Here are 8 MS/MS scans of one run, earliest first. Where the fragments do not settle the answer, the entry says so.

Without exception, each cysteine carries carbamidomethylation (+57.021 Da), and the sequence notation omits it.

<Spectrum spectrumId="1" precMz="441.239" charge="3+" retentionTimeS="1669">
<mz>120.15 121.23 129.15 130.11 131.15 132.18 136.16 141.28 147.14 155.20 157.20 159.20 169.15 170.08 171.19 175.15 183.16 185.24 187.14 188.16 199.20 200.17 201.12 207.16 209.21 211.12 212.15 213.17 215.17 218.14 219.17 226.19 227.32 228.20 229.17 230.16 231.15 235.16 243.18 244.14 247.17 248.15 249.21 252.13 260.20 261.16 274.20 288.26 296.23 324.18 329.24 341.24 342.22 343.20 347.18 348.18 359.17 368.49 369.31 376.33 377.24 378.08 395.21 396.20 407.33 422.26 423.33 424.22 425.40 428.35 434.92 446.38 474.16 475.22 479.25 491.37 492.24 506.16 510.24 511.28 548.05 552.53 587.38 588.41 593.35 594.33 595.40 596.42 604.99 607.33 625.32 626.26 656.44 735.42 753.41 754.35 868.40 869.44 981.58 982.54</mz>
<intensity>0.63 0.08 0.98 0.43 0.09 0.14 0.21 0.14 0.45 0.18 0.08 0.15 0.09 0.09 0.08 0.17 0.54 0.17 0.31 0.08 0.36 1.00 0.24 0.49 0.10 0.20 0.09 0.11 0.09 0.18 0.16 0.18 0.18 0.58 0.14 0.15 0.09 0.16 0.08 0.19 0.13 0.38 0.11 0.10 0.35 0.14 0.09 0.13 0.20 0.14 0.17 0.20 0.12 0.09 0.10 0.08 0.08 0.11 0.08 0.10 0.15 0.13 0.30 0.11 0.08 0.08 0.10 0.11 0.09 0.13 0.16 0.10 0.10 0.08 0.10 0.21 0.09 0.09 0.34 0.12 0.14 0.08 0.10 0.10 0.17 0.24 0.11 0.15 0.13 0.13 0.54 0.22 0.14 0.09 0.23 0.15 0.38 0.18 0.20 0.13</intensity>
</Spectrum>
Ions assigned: 120.15 = imm F | 129.15 = y1-H2O | 147.14 = y1 | 200.17 = a2 | 211.12 = b2-NH3 | 228.20 = b2 | 230.16 = y2-H2O | 248.15 = y2 | 324.18 = b3-NH3 | 341.24 = b3 | 377.24 = y6^2 or y3-H2O | 395.21 = y3 | 396.20 = y3+i | 434.92 = y7^2 | 491.37 = y8^2 | 510.24 = y4 | 511.28 = y4+i | 548.05 = y9^2 | 588.41 = b10^2 | 604.99 = y10^2 | 625.32 = y5 | 626.26 = y5+i | 753.41 = y6 | 868.40 = y7 | 869.44 = y7+i | 981.58 = y8 | 982.54 = y8+i
Sequence: INLLDKN[+0.9840]DFTK, firm, 98%
Monoisotopic mass: 1320.6925 Da
Explained intensity: 44%

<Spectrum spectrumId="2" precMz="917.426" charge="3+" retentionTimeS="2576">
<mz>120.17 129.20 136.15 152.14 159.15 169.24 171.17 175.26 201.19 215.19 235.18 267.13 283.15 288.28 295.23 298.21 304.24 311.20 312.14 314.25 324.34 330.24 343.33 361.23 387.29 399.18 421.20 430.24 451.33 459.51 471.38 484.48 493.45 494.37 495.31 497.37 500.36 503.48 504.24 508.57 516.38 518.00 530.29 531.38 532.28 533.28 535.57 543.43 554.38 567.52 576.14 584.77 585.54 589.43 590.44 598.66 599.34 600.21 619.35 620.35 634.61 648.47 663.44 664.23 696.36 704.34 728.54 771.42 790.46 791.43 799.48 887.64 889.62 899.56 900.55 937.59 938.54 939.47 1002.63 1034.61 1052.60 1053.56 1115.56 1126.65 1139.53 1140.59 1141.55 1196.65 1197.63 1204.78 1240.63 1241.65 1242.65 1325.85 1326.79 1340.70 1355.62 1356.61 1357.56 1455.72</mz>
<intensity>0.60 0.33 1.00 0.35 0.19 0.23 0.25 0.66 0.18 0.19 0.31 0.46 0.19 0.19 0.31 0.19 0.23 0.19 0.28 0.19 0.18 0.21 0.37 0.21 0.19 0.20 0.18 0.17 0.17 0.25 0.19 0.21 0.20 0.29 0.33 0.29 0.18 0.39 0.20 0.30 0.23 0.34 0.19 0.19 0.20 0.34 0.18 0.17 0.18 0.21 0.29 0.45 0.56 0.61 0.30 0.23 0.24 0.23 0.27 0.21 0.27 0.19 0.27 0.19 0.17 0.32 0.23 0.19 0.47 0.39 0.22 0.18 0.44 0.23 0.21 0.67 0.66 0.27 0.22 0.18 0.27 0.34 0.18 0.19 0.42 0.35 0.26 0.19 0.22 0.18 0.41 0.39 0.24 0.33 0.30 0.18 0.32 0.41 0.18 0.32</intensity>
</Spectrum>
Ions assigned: 120.17 = imm F | 129.20 = a1 | 136.15 = imm Y | 159.15 = imm W | 175.26 = y1 | 343.33 = b3 or y2-H2O | 361.23 = y2 | 471.38 = b4 | 532.28 = y4 | 619.35 = y5 | 648.47 = b12^2 | 728.54 = b7 | 790.46 = y7 | 799.48 = b8 | 937.59 = y8 | 1052.60 = y9 | 1139.53 = y10 | 1140.59 = y10+i | 1196.65 = b11 | 1240.63 = y11 | 1241.65 = y11+i | 1355.62 = y12
Sequence: RADKEGAASFYVVDTSDFGNSGNWR with an M+1 precursor, fair, 80%

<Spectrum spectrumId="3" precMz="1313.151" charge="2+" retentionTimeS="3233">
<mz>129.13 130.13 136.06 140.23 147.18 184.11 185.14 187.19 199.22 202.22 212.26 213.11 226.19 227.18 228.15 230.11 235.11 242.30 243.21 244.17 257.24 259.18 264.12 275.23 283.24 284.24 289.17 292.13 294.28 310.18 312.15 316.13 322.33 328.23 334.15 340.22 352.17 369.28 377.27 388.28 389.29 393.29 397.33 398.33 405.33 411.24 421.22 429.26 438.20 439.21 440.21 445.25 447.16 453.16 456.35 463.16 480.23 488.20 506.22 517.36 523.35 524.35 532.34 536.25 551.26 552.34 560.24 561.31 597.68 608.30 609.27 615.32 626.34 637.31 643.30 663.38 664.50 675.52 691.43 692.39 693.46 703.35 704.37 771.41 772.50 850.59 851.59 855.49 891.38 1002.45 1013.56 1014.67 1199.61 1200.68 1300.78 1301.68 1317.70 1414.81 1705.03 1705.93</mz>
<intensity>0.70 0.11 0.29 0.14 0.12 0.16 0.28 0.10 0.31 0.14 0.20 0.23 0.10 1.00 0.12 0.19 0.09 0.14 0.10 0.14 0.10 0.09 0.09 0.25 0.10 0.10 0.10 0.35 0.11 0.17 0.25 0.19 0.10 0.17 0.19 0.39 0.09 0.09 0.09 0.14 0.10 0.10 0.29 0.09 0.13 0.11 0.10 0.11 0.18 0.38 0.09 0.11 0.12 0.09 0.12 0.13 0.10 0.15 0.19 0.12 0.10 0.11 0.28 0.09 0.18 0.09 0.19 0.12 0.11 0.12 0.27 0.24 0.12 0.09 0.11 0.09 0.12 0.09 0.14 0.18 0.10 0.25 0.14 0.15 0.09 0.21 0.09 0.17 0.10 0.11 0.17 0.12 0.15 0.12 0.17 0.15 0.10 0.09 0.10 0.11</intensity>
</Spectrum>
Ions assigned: 129.13 = y1-H2O | 136.06 = imm Y | 147.18 = y1 | 202.22 = a2 | 213.11 = b2-NH3 | 230.11 = b2 | 257.24 = y2-H2O | 275.23 = y2 | 310.18 = b3-NH3 | 388.28 = y3 | 438.20 = b4-H2O | 439.21 = b4-NH3 | 440.21 = b4-NH3+i | 456.35 = b4 | 517.36 = y4 | 551.26 = b5-H2O | 608.30 = b6-H2O | 609.27 = b6-NH3 | 626.34 = b6 | 703.35 = y6 | 704.37 = y6+i | 771.41 = b7-H2O | 850.59 = y7 | 851.59 = y7+i | 1013.56 = y8 | 1014.67 = y8+i | 1199.61 = y9 | 1200.68 = y9+i | 1300.78 = y10 | 1301.68 = y10+i | 1705.03 = y14 | 1705.93 = y14+i
Sequence: QTPEIGYMPGHLTWYFGEELKK with an M+1 precursor, firm, 99%
Monoisotopic mass: 2623.2781 Da
Explained intensity: 36%

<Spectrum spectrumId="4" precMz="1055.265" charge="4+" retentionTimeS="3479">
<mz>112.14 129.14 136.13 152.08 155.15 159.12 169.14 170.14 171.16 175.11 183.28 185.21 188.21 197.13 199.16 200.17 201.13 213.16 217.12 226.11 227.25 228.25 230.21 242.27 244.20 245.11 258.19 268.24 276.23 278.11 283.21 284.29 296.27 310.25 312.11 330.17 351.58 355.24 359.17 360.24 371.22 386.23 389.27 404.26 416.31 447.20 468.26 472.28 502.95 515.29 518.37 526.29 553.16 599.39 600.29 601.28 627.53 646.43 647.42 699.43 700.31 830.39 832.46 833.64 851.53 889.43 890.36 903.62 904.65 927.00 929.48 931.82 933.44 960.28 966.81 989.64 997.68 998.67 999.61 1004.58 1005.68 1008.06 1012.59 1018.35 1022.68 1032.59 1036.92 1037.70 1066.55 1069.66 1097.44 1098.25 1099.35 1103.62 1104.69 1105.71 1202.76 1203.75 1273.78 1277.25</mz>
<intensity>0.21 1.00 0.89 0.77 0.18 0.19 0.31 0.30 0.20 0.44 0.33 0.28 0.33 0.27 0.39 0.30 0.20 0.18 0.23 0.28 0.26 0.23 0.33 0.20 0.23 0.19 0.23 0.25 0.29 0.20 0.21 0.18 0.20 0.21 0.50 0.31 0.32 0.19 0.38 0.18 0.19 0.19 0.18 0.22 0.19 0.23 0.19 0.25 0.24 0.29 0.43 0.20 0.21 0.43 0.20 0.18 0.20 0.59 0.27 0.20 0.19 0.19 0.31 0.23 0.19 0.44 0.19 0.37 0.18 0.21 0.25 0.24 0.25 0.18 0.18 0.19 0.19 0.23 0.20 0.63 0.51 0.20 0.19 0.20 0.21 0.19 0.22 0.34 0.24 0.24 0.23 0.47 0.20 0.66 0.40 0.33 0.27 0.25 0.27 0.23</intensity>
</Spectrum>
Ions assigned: 136.13 = imm Y | 175.11 = y1 | 276.23 = b2 | 360.24 = y3 | 386.23 = b3-H2O | 404.26 = b3 | 447.20 = y4 | 502.95 = y10^2 | 518.37 = y5 | 646.43 = y6 | 647.42 = y6+i | 699.43 = b6 | 830.39 = b7 | 832.46 = y8 | 889.43 = b25^3 or y17^2 | 903.62 = y9 | 904.65 = y9+i | 929.48 = b8 | 1004.58 = y10 | 1005.68 = y10+i | 1103.62 = y11 | 1104.69 = y11+i | 1202.76 = y12 | 1203.75 = y12+i | 1273.78 = y13
Sequence: CDKPVVMVGAMRPSTSM[+15.9949]SADGPFNLYNAVVTAADKASANR with an M+3 precursor, tentative, 50%; alternatively CDKPVVMVGAM[+15.9949]RPSTSMSADGPFNLYNAVVTAADKASANR with an M+3 precursor, speculative, 35%

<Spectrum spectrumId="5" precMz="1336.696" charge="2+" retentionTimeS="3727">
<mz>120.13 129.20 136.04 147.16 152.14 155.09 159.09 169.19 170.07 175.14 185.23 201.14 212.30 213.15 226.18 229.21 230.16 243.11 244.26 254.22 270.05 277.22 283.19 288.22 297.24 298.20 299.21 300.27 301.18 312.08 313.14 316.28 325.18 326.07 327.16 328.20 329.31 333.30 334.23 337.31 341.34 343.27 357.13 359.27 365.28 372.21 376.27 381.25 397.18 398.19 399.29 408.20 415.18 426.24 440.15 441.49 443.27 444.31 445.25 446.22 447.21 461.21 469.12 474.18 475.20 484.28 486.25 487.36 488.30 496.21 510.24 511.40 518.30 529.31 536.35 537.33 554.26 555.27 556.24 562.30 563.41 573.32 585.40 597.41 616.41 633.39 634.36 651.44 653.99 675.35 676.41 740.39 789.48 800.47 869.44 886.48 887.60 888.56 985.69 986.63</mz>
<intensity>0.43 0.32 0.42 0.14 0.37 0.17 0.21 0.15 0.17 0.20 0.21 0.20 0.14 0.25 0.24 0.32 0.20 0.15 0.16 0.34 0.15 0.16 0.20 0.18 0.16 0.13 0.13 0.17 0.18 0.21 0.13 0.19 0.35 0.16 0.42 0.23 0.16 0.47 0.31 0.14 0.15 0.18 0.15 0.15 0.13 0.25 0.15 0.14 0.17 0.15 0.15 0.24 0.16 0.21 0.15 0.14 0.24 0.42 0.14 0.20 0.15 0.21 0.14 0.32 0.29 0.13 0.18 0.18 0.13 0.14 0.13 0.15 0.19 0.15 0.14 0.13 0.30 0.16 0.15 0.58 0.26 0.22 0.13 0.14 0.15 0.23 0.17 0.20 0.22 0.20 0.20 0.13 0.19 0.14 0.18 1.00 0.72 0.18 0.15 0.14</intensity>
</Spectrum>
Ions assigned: 120.13 = imm F | 129.20 = y1-H2O | 147.16 = y1 | 159.09 = imm W | 201.14 = a2 | 229.21 = b2 | 333.30 = y2 | 376.27 = b3 | 443.27 = y3-H2O | 444.31 = y3-NH3 | 445.25 = y3-NH3+i | 461.21 = y3 | 487.36 = b4-H2O | 562.30 = y4 or b5 | 633.39 = y5 | 675.35 = b6 | 789.48 = y7 | 886.48 = y8 | 887.60 = y8+i | 985.69 = y9
Sequence: DLFEGLVNQNEKGEIVPGVATQWK with an M+1 precursor, good, 95%
Monoisotopic mass: 2670.3653 Da
Explained intensity: 30%

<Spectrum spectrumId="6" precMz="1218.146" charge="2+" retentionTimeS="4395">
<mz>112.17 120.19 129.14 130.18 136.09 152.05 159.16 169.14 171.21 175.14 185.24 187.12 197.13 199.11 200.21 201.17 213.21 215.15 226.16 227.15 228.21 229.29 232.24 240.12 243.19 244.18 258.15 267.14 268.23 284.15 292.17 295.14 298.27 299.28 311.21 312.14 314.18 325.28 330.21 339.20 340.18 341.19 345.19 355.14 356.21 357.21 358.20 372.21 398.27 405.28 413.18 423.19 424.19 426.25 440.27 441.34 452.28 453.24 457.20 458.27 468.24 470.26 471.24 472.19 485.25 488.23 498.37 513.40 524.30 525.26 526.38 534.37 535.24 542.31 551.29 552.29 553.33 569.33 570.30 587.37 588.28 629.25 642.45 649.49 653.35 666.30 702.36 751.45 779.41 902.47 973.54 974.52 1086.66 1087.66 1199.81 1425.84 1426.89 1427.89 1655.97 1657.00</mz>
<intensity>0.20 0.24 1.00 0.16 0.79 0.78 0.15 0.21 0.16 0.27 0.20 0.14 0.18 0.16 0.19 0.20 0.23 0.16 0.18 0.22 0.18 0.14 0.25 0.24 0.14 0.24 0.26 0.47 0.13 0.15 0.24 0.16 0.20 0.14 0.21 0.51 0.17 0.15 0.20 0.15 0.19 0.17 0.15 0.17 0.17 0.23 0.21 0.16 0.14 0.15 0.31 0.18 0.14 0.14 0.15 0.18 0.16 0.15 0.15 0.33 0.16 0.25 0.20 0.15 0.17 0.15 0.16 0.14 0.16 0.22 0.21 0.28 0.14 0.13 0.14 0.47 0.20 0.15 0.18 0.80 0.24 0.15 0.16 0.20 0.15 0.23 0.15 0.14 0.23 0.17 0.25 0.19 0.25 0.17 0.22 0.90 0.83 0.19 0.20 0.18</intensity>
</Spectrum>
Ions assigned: 136.09 = imm Y | 175.14 = y1 | 215.15 = y2-NH3 | 232.24 = y2 | 267.14 = a2 | 295.14 = b2 | 345.19 = y3 | 405.28 = b3-H2O | 423.19 = b3 | 440.27 = y4-H2O | 441.34 = y4-NH3 | 458.27 = y4 | 524.30 = a4 | 552.29 = b4 | 553.33 = b4+i | 569.33 = y5-H2O | 570.30 = y5-NH3 | 587.37 = y5 | 588.28 = y5+i | 666.30 = b5 | 702.36 = y6 | 751.45 = a6 | 779.41 = b6 | 902.47 = y8 | 973.54 = y9 | 974.52 = y9+i | 1086.66 = y10 | 1087.66 = y10+i | 1199.81 = y11 | 1425.84 = y13 | 1426.89 = y13+i | 1655.97 = y15 | 1657.00 = y15+i
Sequence: MYKENITEPEILASLDELIGR with an M+1 precursor, good, 90%
Monoisotopic mass: 2433.2461 Da
Explained intensity: 41%

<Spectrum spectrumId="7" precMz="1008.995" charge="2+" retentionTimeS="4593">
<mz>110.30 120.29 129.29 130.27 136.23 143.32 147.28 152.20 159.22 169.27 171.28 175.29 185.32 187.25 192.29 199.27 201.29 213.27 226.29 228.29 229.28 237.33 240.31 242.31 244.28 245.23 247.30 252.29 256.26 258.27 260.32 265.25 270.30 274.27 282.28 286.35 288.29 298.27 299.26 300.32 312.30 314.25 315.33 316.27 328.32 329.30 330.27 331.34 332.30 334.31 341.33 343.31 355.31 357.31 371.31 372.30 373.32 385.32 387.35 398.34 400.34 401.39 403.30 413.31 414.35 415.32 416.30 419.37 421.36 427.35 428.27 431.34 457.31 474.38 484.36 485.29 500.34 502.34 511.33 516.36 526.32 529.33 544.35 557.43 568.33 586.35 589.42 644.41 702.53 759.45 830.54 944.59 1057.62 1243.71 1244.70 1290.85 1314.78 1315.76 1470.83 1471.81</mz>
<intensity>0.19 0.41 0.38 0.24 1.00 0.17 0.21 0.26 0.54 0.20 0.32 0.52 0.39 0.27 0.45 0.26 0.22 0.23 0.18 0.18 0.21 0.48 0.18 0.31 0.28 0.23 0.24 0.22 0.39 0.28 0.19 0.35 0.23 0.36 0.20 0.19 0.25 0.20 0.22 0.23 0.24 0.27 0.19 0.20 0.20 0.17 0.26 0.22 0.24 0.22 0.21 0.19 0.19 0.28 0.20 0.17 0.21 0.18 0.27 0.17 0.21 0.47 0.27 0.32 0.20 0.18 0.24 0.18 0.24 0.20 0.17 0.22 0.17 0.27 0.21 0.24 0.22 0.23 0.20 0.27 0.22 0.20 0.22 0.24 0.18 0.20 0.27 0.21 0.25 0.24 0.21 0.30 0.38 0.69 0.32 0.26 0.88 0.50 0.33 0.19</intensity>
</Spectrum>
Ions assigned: 159.22 = imm W | 175.29 = y1 | 270.30 = y2-H2O | 288.29 = y2 | 343.31 = b4-H2O | 401.39 = y3 | 516.36 = y4 | 529.33 = b5-H2O | 586.35 = b6-H2O | 644.41 = y5 | 830.54 = y6 | 944.59 = y7 | 1057.62 = y8 | 1243.71 = y10 | 1244.70 = y10+i | 1314.78 = y11 | 1315.76 = y11+i | 1470.83 = y13 | 1471.81 = y13+i
Sequence: TSN[+0.9840]GWGVAGELNWQDLLR, good, 85%
Monoisotopic mass: 2015.9701 Da
Explained intensity: 25%

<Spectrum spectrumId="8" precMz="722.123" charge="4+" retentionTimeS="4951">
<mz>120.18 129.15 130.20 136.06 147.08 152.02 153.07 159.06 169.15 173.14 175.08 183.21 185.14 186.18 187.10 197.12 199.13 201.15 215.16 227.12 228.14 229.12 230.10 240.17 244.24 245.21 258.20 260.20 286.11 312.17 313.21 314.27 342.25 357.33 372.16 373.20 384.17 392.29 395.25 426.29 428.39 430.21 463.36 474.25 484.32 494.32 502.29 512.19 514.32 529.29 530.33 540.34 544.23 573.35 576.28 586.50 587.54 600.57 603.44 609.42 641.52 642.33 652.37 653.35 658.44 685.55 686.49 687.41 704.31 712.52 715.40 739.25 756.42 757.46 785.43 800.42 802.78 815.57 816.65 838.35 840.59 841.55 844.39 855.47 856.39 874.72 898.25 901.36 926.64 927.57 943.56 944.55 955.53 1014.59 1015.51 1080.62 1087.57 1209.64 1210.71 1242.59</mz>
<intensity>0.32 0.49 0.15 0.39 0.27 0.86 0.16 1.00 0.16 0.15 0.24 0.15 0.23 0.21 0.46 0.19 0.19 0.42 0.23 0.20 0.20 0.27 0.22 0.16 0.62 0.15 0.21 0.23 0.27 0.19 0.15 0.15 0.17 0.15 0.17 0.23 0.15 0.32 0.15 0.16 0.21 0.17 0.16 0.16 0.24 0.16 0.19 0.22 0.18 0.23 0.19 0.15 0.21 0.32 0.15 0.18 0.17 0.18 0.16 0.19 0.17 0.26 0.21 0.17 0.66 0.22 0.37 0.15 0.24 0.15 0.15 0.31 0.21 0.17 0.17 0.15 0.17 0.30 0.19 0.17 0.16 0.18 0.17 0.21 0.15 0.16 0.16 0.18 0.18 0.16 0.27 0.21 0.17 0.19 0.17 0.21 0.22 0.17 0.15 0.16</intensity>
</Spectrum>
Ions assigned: 129.15 = y1-H2O | 147.08 = y1 | 159.06 = a2 | 187.10 = b2 | 260.20 = y2 | 373.20 = y3 | 484.32 = y4-H2O | 502.29 = y4 | 544.23 = b10^2 | 573.35 = y5 | 686.49 = y6 | 687.41 = y6+i | 715.40 = b7 | 815.57 = y7 | 816.65 = y7+i | 943.56 = y8 | 944.55 = y8+i | 1014.59 = y9 | 1087.57 = b10
Sequence: SVN[+0.9840]DVKADEQILDIGDASAQELAEILK, fair, 75%; alternatively SVNDVKADEQ[+0.9840]ILDIGDASAQELAEILK, speculative, 15%

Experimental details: In terms of species, the sample is from Escherichia coli. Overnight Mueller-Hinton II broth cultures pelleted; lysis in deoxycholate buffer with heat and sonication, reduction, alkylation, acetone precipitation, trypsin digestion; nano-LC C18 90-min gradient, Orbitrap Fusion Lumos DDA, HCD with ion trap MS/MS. Sample conditions: material: cell pellet; medium: Mueller-Hinton II broth; time: overnight culture. Enzyme used for proteolysis: trypsin. Instrument = Orbitrap Fusion Lumos; fragmentation = HCD. MS2 resolution: low (0.5 m/z tolerance).